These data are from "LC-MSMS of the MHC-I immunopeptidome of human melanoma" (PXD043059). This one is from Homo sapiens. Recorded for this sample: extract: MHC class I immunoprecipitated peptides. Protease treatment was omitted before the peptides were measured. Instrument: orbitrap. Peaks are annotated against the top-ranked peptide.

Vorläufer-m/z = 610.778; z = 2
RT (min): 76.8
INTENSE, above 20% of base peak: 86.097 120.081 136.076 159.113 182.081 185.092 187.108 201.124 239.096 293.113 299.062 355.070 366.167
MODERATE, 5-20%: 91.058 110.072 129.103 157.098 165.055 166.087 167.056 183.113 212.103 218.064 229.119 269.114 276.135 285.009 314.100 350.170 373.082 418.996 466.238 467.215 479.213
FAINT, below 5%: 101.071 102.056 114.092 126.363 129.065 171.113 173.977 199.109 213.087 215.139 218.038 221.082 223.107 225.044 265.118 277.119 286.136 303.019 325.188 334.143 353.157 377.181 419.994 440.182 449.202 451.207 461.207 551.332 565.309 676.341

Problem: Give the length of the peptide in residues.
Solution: Number of residues: 10.

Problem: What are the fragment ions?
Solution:
- 182.08: y1 +Y
- 269.11: y2 +S
- 366.17: y3 +P
- 467.22: y4 +T
- 187.11: b2 +SV
- 350.17: b3 +Y
- 479.21: b4 +E
- 449.20: y4-H2O
- 461.21: b4-H2O
- 159.11: a2
- 377.18: int. FQT
- 440.18: int. YEF
- 101.07: imm Q
- 102.06: imm E
- 120.08: imm F
- 136.08: imm Y

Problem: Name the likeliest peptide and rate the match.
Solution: SVYEFQTPSY
How sure: secure, 99%

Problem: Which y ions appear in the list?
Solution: y1, y2, y3 and y4.